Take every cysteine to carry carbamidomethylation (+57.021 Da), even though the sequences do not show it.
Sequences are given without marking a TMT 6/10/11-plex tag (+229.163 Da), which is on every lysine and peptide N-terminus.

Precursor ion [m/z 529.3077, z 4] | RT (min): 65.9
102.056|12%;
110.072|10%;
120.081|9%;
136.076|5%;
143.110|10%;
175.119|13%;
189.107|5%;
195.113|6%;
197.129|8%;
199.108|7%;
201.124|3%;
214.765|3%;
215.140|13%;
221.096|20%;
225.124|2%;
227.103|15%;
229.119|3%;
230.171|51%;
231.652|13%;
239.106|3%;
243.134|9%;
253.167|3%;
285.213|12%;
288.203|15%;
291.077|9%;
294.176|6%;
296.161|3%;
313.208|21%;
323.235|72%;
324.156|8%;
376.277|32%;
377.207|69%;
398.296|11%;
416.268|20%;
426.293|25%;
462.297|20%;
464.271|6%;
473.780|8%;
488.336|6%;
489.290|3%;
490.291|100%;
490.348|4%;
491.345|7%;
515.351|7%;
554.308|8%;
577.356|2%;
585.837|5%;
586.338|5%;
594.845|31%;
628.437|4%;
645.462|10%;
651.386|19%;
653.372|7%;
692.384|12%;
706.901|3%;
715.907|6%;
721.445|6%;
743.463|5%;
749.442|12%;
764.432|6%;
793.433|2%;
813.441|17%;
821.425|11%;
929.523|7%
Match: M(ox)LPPEIELDADLRK
Posterior probability: 0.99
Mods: oxidation on M1
Chemical formula: C88[13C]8H162N20[15N]2O28S
Theoretical neutral mass: 2113.1859 Da
Mass error: +7.5 ppm
Matched intensity: 71%
Backbone bonds with an ion: 10 of 13
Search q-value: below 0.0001
Species: Mus musculus
Residues the ladder does not order: E7-L8, A10-D11, L12-R13
Peak identities: y1+ +K 376.277, y3+ +LR 645.462, y3++ 323.235, y5++ +AD 416.268, y6++ +D 473.780, y8++ +EL 594.845, y9++ +I 651.386, y10++ +E 715.907, y11++ +P 764.432, b1+ +M(ox) 377.207, b2+ +L 490.291, b5+ +PPE 813.441, y2-NH3+ 515.351, y3-NH3+ 628.437, y4-NH3+ 743.463, y6-NH3+ 929.523, y8-H2O++ 585.837, y10-H2O++ 706.901, b2-CH4SO+ 426.293, b5-CH4SO+ 749.442, a2+ 462.297, int PP 195.113, int PE-CO 199.108, int LD-CO 201.124, int EI-CO 215.140, int EI-H2O 225.124, int PE 227.103, int LD 229.119, int EI 243.134, int PPE 324.156, E immonium 102.056, whole tag 230.171, y8-H2O++ 13C 586.338

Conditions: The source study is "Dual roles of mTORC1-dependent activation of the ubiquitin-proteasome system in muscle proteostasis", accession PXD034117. Sample organism: Mus musculus. The sample: material: skeletal muscle. Proteins were cut into peptides with trypsin. MS used: Q Exactive HF.